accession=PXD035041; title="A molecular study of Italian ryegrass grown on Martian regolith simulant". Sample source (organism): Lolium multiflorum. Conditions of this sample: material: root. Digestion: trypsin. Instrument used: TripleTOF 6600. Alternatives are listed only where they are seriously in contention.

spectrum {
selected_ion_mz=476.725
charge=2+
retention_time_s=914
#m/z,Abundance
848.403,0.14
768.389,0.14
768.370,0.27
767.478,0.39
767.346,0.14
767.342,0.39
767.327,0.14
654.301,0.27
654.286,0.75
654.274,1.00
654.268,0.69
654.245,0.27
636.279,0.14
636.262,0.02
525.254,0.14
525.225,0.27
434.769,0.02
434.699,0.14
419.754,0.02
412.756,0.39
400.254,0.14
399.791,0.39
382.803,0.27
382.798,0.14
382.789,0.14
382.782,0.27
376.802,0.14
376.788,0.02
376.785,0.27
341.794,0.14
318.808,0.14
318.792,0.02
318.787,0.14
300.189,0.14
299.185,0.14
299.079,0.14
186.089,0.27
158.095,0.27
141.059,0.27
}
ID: NAIEAM(diox)SGK (40%); anything else (60%)
Precursor neutral mass: 951.435 Da
Interpreted peaks: 158.095 a(2), 186.089 b(2), 525.225 y(5), 636.262 y(6)-H2O, 654.274 y(6), 767.346 y(7)